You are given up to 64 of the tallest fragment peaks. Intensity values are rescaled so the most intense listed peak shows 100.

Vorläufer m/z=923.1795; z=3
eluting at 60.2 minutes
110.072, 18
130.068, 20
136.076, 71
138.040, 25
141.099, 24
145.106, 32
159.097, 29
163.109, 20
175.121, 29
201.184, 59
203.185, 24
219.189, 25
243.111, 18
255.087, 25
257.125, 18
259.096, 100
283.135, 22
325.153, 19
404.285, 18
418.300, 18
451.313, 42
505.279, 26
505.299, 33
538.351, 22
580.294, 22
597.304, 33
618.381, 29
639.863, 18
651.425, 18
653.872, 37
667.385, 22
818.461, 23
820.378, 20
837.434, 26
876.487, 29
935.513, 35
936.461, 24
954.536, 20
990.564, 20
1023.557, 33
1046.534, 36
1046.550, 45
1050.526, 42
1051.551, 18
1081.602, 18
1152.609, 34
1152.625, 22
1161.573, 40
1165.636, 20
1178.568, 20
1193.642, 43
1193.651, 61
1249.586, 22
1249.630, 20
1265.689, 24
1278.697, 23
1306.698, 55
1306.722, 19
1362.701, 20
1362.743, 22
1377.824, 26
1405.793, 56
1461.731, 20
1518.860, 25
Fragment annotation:
ion	m/z
imm(Y)	136.076
y1	175.121
b1	418.300
b8^2	653.872
b4	818.461
y6-NH3	820.378
y7	936.461
b6	1046.550
y8	1050.526
y9-NH3	1161.573
a7	1165.636
y9	1178.568
b7	1193.642
y10	1249.630
b8	1306.722
y11	1362.701
b9	1405.793
b10	1518.860
Top hit: [iTRAQ8plex]-LRDEPMFLVLAQNVQEYLER
Estimated confidence: almost certain
Mods: an iTRAQ 8-plex tag on the N-terminus
Chemical formula: C117[13C]7H199N32[15N]O36S
Calculated mass: 2766.4681 Da
Mass error: +17.5 ppm
Matched intensity: 30%
Backbone bonds with an ion: 11 of 19
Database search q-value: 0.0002
Observed mass: 2766.517 Da

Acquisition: The material is from Arachis hypogaea. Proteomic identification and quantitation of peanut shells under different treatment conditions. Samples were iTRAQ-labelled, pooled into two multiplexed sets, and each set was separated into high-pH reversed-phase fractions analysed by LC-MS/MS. Experimental condition: run type: fraction series; material: shell; extract: high-pH reversed-phase peptide fraction; itraq channels: mixed treatment conditions. The proteins had been digested by trypsin. Recorded on TripleTOF 5600.